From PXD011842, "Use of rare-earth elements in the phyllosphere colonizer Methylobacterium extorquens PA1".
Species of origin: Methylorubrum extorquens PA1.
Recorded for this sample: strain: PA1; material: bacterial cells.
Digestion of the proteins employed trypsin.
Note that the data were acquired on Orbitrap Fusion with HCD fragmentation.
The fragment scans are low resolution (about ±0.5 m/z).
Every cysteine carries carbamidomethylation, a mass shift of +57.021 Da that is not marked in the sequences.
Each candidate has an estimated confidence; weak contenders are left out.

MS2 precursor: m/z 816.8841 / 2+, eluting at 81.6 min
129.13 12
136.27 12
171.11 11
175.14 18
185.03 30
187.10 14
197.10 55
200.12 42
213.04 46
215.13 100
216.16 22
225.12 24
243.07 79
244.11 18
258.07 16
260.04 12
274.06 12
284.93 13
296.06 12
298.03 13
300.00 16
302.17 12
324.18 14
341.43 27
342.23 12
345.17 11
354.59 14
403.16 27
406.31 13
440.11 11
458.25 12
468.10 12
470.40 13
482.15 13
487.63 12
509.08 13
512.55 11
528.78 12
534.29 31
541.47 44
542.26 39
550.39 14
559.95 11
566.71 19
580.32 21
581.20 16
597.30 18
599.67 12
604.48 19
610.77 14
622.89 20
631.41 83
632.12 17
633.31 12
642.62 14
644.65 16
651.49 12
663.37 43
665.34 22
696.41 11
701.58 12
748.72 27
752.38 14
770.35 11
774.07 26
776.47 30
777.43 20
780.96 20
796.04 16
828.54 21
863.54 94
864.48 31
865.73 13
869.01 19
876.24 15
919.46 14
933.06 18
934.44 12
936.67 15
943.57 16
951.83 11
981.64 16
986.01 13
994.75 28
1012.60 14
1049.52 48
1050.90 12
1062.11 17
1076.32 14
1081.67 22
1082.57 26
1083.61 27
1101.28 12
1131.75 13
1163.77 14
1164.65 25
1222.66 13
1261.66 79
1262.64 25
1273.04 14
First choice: ELEPDWSLEMVER
Assignment confidence: 0.99
Next best: none found
PTMs: none | Theoretical neutral mass: 1631.7501 Da | Precursor mass error: +2.2 ppm | Bond coverage: 10 of 12 | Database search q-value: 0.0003 | Source protein: Probable malate:quinone oxidoreductase (mqo, A0A2N9AV24) | Species: Methylorubrum extorquens | Observed mass: 1631.754 Da | Order not fixed by the main ion series: E1-L2, V11-E12
Peak identities: 215.13 [a2]; 863.54 [y7]; 631.41 [y10^2]; 1261.66 [y10]; 243.07 [b2]; 1049.52 [y8]; 663.37 [y5]; 864.48 [y7 iso1]; 534.29 [y4]; 776.47 [y6]; 403.16 [y3]; 1164.65 [y9]; 1262.64 [y10 iso1]; 225.12 [b2-18]; 175.14 [y1]; 752.38 [b6-18 or y12^2]; 770.35 [b6]